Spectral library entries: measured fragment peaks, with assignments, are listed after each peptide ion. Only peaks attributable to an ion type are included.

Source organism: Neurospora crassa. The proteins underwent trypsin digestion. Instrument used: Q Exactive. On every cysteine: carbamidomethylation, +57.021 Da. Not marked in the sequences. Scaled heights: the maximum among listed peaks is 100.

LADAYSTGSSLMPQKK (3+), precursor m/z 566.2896
129.103	42	y1-H2O+
130.087	19	y1-NH3+
136.076	100	imm. Y
147.113	35	y1+
157.134	64	a2+
159.077	17	TG internal
173.129	12	SL-CO internal
185.129	30	b2+
187.072	22	AD internal
201.124	10	SL internal
226.119	29	PQ internal
258.109	19	ADA internal
275.208	22	y2+
300.155	14	b3+
354.214	23	PQK internal
500.320	85	y4+
631.365	15	y5+
831.477	10	y7+
975.527	14	y9+
1163.601	12	y11+
ID confidence: high, 99%

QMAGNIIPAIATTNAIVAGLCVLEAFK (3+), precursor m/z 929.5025
120.081	30	imm. F
129.103	29	y1-H2O+
130.087	20	y1-NH3+
133.044	22	imm. C(cam)
147.113	39	y1+
169.098	38	PA internal
185.165	23	IV-CO internal
213.161	20	IV internal
216.099	23	TN internal
232.112	23	a2+
243.109	28	AGN internal
260.107	37	b2+
282.182	39	IPA internal
287.136	18	TNA internal
294.182	28	y2+
331.143	29	b3+
353.219	32	PAIA internal
365.221	31	y3+
485.182	34	b5-NH3+
494.262	37	y4+
598.266	100	b6-NH3+
607.348	32	y5+
615.290	27	b6+
710.368	33	b7-H2O+
711.354	50	b7-NH3+
728.377	52	b7+
866.441	25	y7+
896.465	18	b9+
1036.552	58	y9+
1107.590	48	y10+
1206.654	38	y11+
ID confidence: high, 99%